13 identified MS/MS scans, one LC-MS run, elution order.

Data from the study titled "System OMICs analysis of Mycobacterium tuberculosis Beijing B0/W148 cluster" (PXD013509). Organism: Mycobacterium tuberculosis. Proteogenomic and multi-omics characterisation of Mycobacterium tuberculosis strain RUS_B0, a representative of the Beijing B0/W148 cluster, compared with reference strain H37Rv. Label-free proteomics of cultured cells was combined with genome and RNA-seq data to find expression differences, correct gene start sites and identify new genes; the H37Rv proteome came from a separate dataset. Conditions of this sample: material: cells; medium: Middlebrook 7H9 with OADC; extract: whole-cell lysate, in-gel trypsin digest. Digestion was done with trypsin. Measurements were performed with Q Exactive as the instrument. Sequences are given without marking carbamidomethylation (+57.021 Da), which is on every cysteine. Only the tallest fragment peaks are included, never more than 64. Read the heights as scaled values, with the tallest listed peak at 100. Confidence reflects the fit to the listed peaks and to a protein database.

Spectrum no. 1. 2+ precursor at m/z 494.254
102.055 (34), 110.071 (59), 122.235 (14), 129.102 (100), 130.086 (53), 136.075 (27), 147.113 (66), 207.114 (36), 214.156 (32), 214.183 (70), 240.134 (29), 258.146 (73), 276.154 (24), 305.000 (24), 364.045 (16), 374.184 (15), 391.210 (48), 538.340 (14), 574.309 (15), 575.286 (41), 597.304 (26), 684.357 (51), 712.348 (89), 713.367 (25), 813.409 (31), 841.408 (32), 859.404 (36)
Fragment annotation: 129.10 y1-18; 712.35 b6; 258.15 y2-18; 147.11 y1; 110.07 Imm-H; 130.09 y1-17; 684.36 a6; 391.21 b3; 575.29 b5; 207.11 a2; 102.06 Imm-E; 841.41 b7; 136.08 Imm-Y; 597.30 y5; 276.15 y2; 374.18 b3-17
Likeliest peptide: AYRPSHEK - 99%

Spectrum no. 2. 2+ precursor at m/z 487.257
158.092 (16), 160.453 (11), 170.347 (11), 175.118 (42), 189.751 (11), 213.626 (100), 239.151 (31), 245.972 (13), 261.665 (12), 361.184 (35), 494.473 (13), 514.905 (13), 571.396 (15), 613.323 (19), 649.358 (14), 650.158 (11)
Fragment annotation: 175.12 y1; 361.18 y3; 239.15 b2-17; 613.32 b5; 158.09 y1-17
Likeliest peptide: VRLEDGER - 90%

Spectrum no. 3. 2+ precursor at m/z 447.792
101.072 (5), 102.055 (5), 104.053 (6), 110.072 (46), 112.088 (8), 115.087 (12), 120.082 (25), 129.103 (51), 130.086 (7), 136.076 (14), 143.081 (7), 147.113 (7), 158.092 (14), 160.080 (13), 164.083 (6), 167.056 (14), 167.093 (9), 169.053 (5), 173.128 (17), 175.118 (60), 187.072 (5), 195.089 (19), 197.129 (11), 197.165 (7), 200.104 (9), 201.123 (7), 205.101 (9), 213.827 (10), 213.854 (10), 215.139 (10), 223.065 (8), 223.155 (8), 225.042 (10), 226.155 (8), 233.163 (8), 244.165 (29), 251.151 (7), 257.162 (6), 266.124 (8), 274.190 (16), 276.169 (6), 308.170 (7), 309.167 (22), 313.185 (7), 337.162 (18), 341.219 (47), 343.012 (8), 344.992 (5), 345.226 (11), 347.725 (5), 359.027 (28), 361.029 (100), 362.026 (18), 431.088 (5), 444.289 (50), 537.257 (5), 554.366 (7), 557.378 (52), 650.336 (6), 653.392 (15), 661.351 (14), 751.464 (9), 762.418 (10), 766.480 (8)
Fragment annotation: 129.10 y1-18; 341.22 y3; 244.17 y2; 653.39 y6; 226.16 y2-18; 766.48 y7; 554.37 b5; 130.09 y1-17; 147.11 y1; 101.07 Imm-Q
Likeliest peptide: KIAQLPPK - 90%

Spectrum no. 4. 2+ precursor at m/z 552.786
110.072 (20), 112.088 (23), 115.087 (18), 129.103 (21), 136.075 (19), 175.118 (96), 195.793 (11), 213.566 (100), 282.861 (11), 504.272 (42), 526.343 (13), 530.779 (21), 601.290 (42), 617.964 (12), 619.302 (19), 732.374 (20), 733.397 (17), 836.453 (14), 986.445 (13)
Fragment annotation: 175.12 y1; 601.29 b5; 504.27 y4; 112.09 Imm-R-17; 732.37 y6; 619.30 y5
Likeliest peptide: TDRLDVTER - 99%

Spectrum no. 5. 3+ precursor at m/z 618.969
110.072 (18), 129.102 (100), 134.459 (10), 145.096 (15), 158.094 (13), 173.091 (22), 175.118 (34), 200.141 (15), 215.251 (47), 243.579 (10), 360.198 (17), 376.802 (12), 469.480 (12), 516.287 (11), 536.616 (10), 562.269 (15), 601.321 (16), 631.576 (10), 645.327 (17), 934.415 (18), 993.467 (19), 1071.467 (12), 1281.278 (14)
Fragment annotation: 175.12 y1; 110.07 Imm-H; 934.42 y9; 360.20 y3; 562.27 y5; 200.14 b2; 158.09 y1-17; 1071.47 y10
Likeliest peptide: AKQDLLDHGSIDSDGQR - 90%

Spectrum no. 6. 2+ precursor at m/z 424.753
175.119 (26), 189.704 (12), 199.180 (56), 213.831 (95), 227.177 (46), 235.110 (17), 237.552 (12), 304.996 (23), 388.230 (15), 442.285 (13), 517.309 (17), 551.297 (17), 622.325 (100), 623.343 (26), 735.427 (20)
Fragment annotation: 622.33 y6; 199.18 a2; 227.18 b2; 175.12 y1; 735.43 y7; 551.30 y5; 235.11 int. AY; 388.23 y4
Likeliest peptide: LLAYVGGR - 99%

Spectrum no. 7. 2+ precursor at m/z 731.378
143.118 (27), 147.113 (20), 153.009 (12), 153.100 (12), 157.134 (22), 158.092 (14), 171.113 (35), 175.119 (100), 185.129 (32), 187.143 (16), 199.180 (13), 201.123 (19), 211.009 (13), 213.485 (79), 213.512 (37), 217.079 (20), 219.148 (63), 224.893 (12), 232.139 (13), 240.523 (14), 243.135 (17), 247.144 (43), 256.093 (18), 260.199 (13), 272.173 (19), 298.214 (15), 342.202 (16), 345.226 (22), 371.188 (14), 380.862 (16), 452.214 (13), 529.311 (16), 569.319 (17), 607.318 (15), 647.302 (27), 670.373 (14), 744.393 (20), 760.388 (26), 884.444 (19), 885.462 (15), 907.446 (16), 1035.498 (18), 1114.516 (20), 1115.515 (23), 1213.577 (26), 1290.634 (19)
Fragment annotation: 175.12 y1; 185.13 b2; 157.13 a2; 744.39 y6; 272.17 y2; 1035.50 y8; 907.45 y7; 298.21 b3; 607.32 y5; 158.09 y1-17
Likeliest peptide: ALIEQYHAYTPR - 99%

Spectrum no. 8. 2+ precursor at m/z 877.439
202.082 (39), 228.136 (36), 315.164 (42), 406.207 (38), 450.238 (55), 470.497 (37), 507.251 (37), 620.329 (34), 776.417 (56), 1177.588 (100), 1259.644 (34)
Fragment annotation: 1177.59 y12; 776.42 y8; 315.16 b3; 202.08 int. SN; 406.21 y4; 507.25 y5; 1259.64 y13-17; 620.33 y6
Likeliest peptide: LSNYVTDNAGVLTSSGR - 90%

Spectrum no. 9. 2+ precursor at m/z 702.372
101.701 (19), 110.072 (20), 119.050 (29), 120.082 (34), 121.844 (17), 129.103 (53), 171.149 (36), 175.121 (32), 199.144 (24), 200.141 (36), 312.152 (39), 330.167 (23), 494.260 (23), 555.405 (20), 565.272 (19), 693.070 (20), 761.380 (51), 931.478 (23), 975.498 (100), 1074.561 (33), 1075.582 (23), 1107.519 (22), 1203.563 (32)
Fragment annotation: 975.50 y8; 761.38 y6; 312.15 b3-18; 1074.56 y9; 175.12 y1; 330.17 b3
Likeliest peptide: ESIVTLSEQELR - 90%

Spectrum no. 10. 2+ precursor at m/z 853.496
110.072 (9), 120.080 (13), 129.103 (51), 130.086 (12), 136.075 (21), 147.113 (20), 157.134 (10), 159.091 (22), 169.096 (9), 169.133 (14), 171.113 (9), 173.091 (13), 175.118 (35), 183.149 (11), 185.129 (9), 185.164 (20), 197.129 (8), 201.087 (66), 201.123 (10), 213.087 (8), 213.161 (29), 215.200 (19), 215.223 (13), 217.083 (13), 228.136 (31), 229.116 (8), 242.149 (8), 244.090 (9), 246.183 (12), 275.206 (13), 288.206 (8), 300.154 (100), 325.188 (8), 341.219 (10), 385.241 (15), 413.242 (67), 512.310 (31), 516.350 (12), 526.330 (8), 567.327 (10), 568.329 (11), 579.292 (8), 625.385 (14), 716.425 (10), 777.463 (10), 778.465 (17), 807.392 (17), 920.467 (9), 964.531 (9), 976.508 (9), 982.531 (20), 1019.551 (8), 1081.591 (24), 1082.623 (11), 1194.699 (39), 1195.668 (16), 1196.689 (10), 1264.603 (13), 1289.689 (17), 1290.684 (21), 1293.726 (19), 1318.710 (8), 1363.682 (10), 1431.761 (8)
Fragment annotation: 300.15 b3; 413.24 b4; 201.09 b2; 129.10 y1-18; 1194.70 y11; 512.31 b5; 213.16 int. VL; 1081.59 y10; 982.53 y9; 147.11 y1; 185.16 int. VL-28; 625.39 b6; 275.21 y2; 173.09 a2; 516.35 y5; 130.09 y1-17; 716.43 y7; 157.13 int. AL-28; 185.13 int. AL; 110.07 Imm-H; 964.53 y9-18; 1318.71 b13; 242.15 int. GAL; 1431.76 b14
Likeliest peptide: AEVLVLVEHAEGALKK - 99%

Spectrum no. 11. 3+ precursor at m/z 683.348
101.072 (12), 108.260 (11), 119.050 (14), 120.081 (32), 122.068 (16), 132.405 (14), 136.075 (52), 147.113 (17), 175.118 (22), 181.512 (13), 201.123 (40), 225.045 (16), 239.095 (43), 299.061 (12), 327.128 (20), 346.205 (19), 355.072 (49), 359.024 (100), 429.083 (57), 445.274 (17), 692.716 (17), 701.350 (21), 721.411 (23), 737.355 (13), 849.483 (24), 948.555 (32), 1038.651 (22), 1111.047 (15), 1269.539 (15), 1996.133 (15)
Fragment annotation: 136.08 Imm-Y; 201.12 b2; 948.56 y8; 849.48 y7; 721.41 y6; 346.21 y3; 445.27 y4; 147.11 y1; 101.07 Imm-Q
Likeliest peptide: VTDEGEGGNQIVQYLVAQK - 90%

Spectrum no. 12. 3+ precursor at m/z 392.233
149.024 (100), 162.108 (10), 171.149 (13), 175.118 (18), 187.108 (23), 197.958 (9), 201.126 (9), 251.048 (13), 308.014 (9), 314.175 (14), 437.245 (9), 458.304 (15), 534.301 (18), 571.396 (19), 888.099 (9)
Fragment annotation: 534.30 y4; 175.12 y1; 314.18 b3; 171.15 a2; 437.25 y3
Likeliest peptide: VVDLLTPYVR - 90%

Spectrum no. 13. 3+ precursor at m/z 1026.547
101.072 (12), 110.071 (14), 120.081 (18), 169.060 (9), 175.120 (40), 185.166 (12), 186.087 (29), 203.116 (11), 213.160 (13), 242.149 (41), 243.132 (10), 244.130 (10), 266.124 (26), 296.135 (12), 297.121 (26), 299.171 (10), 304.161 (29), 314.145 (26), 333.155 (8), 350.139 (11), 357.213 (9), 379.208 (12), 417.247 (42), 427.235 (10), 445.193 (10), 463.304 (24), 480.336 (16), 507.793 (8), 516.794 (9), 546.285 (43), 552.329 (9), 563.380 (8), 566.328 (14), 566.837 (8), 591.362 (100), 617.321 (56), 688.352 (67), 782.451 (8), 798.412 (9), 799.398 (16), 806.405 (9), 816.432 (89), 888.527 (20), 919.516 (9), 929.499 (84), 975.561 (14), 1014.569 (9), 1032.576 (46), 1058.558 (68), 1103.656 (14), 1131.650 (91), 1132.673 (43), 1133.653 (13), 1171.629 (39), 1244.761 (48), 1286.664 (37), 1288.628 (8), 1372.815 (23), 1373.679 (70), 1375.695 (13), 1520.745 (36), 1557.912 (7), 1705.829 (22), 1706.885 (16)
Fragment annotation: 591.36 b5; 1131.65 b11; 816.43 y7; 929.50 y8; 1373.68 y12; 1058.56 y9; 688.35 y6; 617.32 y5; 1244.76 b12; 1032.58 b10; 546.29 y4; 417.25 y3; 242.15 int. IQ; 175.12 y1; 1171.63 y10; 1286.66 y11; 1520.75 y13; 186.09 int. QG; 304.16 y2; 266.12 int. HQ; 314.15 int. QGQ; 463.30 b4; 1372.82 b13; 1705.83 y15; 888.53 b8; 120.08 Imm-F; 799.40 y7-17; 1103.66 a11; 110.07 Imm-H; 566.33 b11^2; 975.56 b9; 213.16 b2; 101.07 Imm-Q; 379.21 int. IHQ; 185.17 a2; 299.17 int. IQG; 445.19 int. SDLE; 244.13 int. SGV; 243.13 int. LE; 516.79 b10^2; 357.21 int. LSGV; 1014.57 b10-18; 798.41 y7-18; 333.16 int. GQF; 507.79 b10-18^2
Likeliest peptide: VLIHQPSLSGVIQGQFSDLEIQAAEIER - 99%